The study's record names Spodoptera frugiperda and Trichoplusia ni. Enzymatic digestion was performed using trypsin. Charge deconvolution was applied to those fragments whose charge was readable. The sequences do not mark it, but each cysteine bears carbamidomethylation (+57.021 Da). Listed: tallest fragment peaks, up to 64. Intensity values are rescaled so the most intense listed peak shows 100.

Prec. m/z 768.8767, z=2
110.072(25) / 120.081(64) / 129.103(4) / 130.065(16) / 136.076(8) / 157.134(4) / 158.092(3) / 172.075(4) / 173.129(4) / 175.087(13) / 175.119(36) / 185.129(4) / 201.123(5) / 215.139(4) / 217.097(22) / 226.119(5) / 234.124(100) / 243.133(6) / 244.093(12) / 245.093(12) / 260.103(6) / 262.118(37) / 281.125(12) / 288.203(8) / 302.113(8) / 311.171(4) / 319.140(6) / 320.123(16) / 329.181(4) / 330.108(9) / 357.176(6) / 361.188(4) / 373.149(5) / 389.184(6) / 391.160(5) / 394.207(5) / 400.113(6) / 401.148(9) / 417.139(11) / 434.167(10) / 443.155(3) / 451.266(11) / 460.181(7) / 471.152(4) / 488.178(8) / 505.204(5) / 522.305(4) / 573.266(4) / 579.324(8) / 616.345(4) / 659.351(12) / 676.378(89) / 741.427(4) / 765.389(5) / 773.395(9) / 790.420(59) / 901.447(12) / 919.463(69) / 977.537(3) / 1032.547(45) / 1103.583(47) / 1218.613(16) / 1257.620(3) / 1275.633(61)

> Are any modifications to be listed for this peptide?
None.

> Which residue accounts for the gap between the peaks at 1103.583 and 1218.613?
Observed difference: 115.030. Matching residue: aspartate (D). Residue mass: 115.027.

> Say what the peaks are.
y1 +R (175.119) | y2 +L (288.203) | y3 +Y (451.266) | y4 +A (522.305) | y5 +G (579.324) | y6 +P (676.378) | y7 +N (790.420) | y8 +E (919.463) | y9 +L (1032.547) | y10 +A (1103.583) | y11 +D (1218.613) | y12 +G (1275.633) | b2 +NF (262.118) | b3 +G (319.140) | b4 +D (434.167) | b5 +A (505.204) | y1-NH3 (158.092) | y6-NH3 (659.351) | y7-NH3 (773.395) | y8-H2O (901.447) | y12-H2O (1257.620) | b2-NH3 (245.093) | b3-NH3 (302.113) | b4-NH3 (417.139) | b5-NH3 (488.178) | a2 (234.124) | int(AL-CO) (157.134) | int(AL) (185.129) | int(LE-CO) (215.139) | int(PGA) (226.119) | int(LE) (243.133) | int(EN) (244.093) | int(FGD) (320.123) | int(LEN) (357.176) | int(PGAY) (389.184) | int(FGDA) (391.160) | imm(F) (120.081) | imm(Y) (136.076)

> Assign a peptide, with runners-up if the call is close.
- NFGDALENPGAYLR	99%

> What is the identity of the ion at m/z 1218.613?
The ion at m/z 1218.613 is y11, corresponding to the last 11 residues (DALENPGAYLR), charge 1+.

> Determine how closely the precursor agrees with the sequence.
The calculated m/z comes out at 768.8757, for an error of +1.3 ppm.

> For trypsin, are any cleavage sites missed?
No missed sites.

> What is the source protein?
Kalirin isoform X1 (LOC118282267, A0A9R0ETS4, Spodoptera frugiperda), residues 2198 to 2211 (other genes whose proteins hold it: 1).